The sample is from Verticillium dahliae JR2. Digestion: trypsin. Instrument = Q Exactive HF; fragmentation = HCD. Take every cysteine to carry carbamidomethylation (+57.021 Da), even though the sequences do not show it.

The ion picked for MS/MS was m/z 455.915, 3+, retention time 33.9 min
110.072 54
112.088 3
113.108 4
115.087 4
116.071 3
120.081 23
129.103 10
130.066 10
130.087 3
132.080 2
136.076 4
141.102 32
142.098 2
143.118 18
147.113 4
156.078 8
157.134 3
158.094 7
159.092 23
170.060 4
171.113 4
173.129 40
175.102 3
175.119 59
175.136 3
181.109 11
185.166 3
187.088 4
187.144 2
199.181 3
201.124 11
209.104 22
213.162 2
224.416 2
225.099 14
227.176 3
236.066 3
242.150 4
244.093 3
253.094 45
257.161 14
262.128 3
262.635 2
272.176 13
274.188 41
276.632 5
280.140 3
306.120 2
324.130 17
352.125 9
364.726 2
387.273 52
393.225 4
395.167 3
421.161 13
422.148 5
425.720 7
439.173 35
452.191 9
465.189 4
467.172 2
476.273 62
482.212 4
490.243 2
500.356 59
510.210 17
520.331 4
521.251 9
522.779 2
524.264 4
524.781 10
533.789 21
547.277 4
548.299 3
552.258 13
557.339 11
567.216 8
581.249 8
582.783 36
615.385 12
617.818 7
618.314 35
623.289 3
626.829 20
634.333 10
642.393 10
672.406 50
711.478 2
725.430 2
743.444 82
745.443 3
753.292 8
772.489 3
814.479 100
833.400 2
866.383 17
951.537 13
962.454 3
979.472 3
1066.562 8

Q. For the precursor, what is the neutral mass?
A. 1364.723 Da, where the mass equals 3 times (m/z − 1.00728).

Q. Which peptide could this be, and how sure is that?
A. IWDHAAGDLIVR, 0.99

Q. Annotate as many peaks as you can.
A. imm. H 110.072, imm. R-NH3 112.088, y(1)-NH3 158.094, imm. W 159.092, y(1) 175.119, HA-CO internal 181.109, IV-CO internal 185.166, LI-CO internal 199.181, HA internal 209.104, IV internal 213.162, DH-CO internal 225.099, LI internal 227.176, AGD internal 244.093, DH internal 253.094, y(2)-NH3 257.161, a(2) 272.176, y(2) 274.188, b(4)²⁺ 276.632, HAA internal 280.140, DHA internal 324.130, y(3) 387.273, DHAA internal 395.167, WDH internal 439.173, y(9)²⁺ 476.273, b(9)²⁺ 490.243, y(4) 500.356, WDHA internal 510.210, a(4) 524.264, y(10)-H2O²⁺ 524.781, y(10)²⁺ 533.789, b(4) 552.258, y(5) 615.385, y(11)-H2O²⁺ 617.818, y(11)-NH3²⁺ 618.314, b(5) 623.289, y(11)²⁺ 626.829, y(6) 672.406, y(7)-H2O 725.430, y(7) 743.444, y(8) 814.479, b(8) 866.383, y(9) 951.537, b(9) 979.472, y(10) 1066.562